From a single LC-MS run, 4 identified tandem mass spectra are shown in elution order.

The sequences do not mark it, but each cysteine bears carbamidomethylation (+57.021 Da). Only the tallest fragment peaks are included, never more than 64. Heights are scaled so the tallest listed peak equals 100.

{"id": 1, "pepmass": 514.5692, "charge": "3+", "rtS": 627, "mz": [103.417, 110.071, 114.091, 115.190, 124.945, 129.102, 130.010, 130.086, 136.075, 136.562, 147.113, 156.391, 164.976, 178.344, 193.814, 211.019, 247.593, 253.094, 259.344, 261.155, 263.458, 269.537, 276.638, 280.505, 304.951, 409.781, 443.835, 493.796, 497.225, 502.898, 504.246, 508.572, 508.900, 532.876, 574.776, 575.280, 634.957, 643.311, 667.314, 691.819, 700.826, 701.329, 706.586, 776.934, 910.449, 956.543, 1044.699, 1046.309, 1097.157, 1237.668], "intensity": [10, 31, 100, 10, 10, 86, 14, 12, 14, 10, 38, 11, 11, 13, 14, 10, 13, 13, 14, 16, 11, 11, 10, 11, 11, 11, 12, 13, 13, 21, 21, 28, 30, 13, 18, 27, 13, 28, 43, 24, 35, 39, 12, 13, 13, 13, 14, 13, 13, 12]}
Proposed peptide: (ac)-VDHHTDKYENNK - near certain
Cleavages seen: 8 of 11
Annotation: 110.071 [imm. H], 114.091 [a1+], 129.102 [y1-H2O+], 130.086 [y1-NH3+], 136.075 [imm. Y], 147.113 [y1+], 253.094 [int(DH)], 261.155 [y2+], 504.246 [y4+], 508.572 [parent-H2O+++], 508.900 [parent-NH3+++], 574.776 [y9++], 643.311 [y10++], 667.314 [y5+], 691.819 [y11-H2O++], 700.826 [y11++], 701.329 [y11++ isotope], 910.449 [y7+]

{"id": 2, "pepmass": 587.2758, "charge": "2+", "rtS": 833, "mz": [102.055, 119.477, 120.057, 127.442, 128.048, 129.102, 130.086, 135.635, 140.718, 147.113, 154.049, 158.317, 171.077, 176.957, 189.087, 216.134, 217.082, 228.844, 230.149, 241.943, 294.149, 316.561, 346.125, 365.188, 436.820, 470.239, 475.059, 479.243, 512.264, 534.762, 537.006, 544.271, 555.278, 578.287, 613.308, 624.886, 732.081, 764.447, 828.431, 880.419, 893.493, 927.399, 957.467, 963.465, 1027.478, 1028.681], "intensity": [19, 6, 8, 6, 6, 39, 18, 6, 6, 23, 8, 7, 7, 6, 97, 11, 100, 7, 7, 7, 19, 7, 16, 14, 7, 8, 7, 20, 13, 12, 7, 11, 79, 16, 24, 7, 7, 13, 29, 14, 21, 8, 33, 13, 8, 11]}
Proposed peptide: SEESKTFAM(ox)K - near certain
Cleavages seen: 7 of 9
Annotation: 102.055 [imm. E], 129.102 [y1-H2O+], 130.086 [y1-NH3+], 147.113 [y1+], 189.087 [a2+], 216.134 [int(SK)], 217.082 [b2+], 230.149 [y2-CH4SO+], 294.149 [y2+], 346.125 [b3+], 365.188 [y3+], 470.239 [y8-H2O++], 479.243 [y8++], 512.264 [y4+], 534.762 [y9-H2O++], 555.278 [parent-CH4SO++], 613.308 [y5+], 828.431 [y7+], 880.419 [b8+], 957.467 [y8+]

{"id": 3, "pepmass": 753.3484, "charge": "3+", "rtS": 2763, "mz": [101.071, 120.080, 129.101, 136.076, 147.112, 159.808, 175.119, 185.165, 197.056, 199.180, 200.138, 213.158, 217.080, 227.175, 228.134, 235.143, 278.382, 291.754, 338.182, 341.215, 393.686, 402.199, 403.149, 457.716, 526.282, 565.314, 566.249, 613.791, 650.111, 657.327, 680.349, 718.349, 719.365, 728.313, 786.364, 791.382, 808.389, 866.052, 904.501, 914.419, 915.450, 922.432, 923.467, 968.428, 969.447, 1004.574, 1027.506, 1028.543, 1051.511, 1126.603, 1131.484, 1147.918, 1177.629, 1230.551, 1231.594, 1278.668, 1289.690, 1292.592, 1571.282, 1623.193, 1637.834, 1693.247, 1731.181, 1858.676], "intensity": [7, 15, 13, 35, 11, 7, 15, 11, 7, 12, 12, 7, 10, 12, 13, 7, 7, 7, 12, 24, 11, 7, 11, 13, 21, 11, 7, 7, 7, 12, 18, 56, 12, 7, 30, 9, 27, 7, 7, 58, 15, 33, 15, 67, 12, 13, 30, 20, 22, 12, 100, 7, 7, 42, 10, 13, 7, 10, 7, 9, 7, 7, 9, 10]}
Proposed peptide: LHFQMEQIVYCQDQVYR isolated at M+1 - very likely
Cleavages seen: 12 of 16
Annotation: 101.071 [imm. Q], 120.080 [imm. F], 136.076 [imm. Y], 175.119 [y1+], 185.165 [int(IV-CO)], 200.138 [int(QV-CO)], 213.158 [int(IV)], 228.134 [int(QV)], 338.182 [y2+], 393.686 [b6++], 457.716 [b7++], 526.282 [b4+], 565.314 [y4+], 566.249 [y8++], 657.327 [b5+], 680.349 [y5+], 786.364 [b6+], 791.382 [y6-NH3+], 808.389 [y6+], 914.419 [b7+], 968.428 [y7+], 1027.506 [b8+], 1131.484 [y8+], 1230.551 [y9+]

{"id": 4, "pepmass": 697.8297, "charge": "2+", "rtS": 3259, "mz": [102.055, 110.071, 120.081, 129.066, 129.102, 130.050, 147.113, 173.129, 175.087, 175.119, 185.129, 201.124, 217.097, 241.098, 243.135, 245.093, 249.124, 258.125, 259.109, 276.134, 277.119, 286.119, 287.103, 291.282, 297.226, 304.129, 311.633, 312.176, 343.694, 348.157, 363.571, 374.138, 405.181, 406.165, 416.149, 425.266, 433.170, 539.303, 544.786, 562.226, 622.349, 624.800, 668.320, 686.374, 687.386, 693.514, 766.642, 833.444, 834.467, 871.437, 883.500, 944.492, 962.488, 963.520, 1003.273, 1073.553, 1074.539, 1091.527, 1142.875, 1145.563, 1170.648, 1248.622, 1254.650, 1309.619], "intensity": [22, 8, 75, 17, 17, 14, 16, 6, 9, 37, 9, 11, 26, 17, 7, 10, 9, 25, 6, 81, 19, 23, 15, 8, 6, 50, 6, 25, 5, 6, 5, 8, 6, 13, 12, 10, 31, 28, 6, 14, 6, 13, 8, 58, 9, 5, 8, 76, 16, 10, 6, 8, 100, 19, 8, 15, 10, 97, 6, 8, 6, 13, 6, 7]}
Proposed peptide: (ac)-NFEEFFNLHR - near certain
Cleavages seen: 8 of 9
Annotation: 102.055 [imm. E], 110.071 [imm. H], 120.081 [imm. F], 129.066 [a1+], 175.119 [y1+], 249.124 [int(FE-CO)], 259.109 [int(FE-H2O)], 276.134 [a2+], 277.119 [int(FE)], 286.119 [b2-H2O+], 287.103 [b2-NH3+], 304.129 [b2+], 312.176 [y2+], 343.694 [y5++], 405.181 [a3+], 416.149 [b3-NH3+], 425.266 [y3+], 433.170 [b3+], 539.303 [y4+], 562.226 [b4+], 686.374 [y5+], 833.444 [y6+], 944.492 [y7-H2O+], 962.488 [y7+], 1091.527 [y8+]

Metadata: Taxonomy: Homo sapiens. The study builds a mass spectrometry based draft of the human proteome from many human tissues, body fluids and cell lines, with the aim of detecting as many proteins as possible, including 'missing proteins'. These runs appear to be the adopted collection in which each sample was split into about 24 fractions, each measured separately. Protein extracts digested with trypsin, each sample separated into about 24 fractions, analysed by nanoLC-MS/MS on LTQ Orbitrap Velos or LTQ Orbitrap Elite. Proteolysis was carried out with trypsin. Note that fragmentation was by HCD.